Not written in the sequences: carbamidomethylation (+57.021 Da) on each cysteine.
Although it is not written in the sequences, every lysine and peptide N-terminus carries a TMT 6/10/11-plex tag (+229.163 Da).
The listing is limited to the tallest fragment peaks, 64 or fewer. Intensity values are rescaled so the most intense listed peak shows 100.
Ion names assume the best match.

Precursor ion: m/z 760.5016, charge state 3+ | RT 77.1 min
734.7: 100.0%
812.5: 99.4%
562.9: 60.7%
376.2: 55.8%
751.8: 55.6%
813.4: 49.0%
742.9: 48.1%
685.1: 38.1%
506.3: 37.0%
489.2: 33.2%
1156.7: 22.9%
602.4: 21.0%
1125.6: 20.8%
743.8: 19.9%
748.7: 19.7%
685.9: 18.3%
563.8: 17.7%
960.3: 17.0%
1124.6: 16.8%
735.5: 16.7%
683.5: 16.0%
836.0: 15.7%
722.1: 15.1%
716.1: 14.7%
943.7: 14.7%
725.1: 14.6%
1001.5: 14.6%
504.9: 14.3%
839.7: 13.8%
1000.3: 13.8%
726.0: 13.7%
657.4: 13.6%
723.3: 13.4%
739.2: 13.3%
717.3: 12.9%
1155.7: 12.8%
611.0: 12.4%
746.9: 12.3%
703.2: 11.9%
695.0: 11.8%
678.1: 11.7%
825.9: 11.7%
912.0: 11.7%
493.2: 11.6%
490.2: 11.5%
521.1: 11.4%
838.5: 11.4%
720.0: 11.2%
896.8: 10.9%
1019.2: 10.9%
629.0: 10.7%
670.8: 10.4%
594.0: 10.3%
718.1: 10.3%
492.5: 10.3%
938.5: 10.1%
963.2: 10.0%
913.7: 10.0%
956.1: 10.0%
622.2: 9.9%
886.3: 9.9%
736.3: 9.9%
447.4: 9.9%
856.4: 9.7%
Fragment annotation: 734.7 is b_9^2, 812.5 is y_5, 562.9 is b_6^2, 376.2 is y_1, 813.4 is y_5 M+1, 685.1 is b_8^2, 506.3 is b_5^2, 489.2 is y_2, 602.4 is y_3, 960.3 is y_13^2, 1124.6 is b_6, 943.7 is b_13-18^2, 839.7 is b_11^2, 1155.7 is y_8, 490.2 is y_2 M+1
Call: MKPPVIPFVPLILK (99%)
Modifications: only the fixed ones
Monoisotopic mass: 2278.4823 Da
Cleavages seen: 8 of 13
Taxon: Homo sapiens

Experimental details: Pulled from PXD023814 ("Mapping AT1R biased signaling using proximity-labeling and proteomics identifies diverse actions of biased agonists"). Species sampled: Homo sapiens. The sample: material: cells (streptavidin-enriched proximity-labeled proteins); genotype: doxycycline-inducible AT1R-APEX overexpression; extract: biotin-streptavidin enrichment; method: TMT multiplexed labeling, Orbitrap. The sample was digested using trypsin. Precursors were fragmented using CID. MS2 resolution: low (0.5 m/z tolerance).